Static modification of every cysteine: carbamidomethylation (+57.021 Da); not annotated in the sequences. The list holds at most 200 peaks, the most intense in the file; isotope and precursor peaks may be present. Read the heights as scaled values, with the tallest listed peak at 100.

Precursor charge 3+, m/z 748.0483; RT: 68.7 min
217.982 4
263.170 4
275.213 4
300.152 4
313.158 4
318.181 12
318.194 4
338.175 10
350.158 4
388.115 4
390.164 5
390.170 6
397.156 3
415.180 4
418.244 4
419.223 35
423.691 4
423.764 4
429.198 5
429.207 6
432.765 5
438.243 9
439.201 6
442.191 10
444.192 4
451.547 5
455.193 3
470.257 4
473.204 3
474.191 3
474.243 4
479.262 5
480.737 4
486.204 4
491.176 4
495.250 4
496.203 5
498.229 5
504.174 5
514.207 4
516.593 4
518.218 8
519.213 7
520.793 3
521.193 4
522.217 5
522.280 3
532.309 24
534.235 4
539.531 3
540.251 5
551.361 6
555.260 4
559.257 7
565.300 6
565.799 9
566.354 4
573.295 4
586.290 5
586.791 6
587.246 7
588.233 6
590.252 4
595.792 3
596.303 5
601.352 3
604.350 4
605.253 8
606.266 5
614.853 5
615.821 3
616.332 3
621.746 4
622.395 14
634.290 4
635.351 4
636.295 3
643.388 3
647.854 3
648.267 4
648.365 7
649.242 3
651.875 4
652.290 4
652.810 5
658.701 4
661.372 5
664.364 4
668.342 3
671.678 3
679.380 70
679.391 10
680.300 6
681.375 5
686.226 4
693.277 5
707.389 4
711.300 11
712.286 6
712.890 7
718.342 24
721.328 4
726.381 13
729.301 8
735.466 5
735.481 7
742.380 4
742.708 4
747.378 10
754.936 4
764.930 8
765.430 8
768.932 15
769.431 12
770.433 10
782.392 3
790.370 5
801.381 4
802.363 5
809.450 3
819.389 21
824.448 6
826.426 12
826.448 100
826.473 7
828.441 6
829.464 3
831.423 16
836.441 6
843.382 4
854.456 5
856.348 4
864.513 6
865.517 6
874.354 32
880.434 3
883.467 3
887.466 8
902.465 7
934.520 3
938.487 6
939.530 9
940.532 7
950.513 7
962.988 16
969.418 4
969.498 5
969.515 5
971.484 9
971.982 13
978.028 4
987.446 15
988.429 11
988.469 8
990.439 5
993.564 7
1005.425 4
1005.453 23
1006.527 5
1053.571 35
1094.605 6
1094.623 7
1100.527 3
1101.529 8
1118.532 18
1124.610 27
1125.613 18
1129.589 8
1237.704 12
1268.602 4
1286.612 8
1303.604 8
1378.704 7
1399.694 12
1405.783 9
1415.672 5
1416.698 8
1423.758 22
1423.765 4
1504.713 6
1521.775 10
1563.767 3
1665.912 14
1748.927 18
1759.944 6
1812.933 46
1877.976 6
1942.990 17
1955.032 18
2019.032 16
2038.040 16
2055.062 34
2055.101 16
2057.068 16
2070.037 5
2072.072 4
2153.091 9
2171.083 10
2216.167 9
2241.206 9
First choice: GETPENTYILANLFFLTGNK (secure, 99%)
PTMs: none
Elemental formula: C103H156N24O32
Theoretical neutral mass: 2241.1317 Da
Mass error: -3.9 ppm
Explained intensity: 36%
Bond coverage: 12 of 19
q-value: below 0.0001
Protein's organism: Chryseobacterium nematophagum
Residues whose order the peaks leave open: G1-T3, P4-E5, N6-T7, Y8-I9, G18-K20
Peak assignments:
m/z 826.448: y7+
m/z 679.380: y6+
m/z 419.223: y4+
m/z 1053.571: y9+
m/z 874.354: b8-H2O+
m/z 1124.610: y10+
m/z 532.309: y5+
m/z 718.342: int PENTYI
m/z 1005.453: b9+
m/z 1118.532: b10+
m/z 1955.032: y17+
m/z 1125.613: y10+ isotope
m/z 2038.040: y18-H2O+
m/z 987.446: b9-H2O+
m/z 1237.704: y11+
m/z 1399.694: b13-NH3+
m/z 318.181: y3+
m/z 988.429: b9-NH3+
m/z 711.300: b7-H2O+
m/z 442.191: int TPEN
m/z 939.530: y8+
m/z 729.301: b7+
m/z 1416.698: b13+
m/z 1303.604: b12+
m/z 605.253: int PENTY
m/z 940.532: y8+ isotope
m/z 712.286: b7-NH3+
m/z 496.203: b5-H2O+
m/z 969.498: y17-NH3++
m/z 661.372: y6-H2O+
m/z 514.207: b5+
m/z 742.708: prec-NH3+++ isotope
m/z 742.380: prec-NH3+++
m/z 978.028: y17++
m/z 1563.767: b14+
m/z 1100.527: b10-H2O+

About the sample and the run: Sample from Chryseobacterium nematophagum. Sample conditions: material: culture supernatant (secreted proteins); genotype: wild type; time: overnight culture; extract: TCA precipitation. Digestion protease: trypsin. Instrument | timsTOF HT.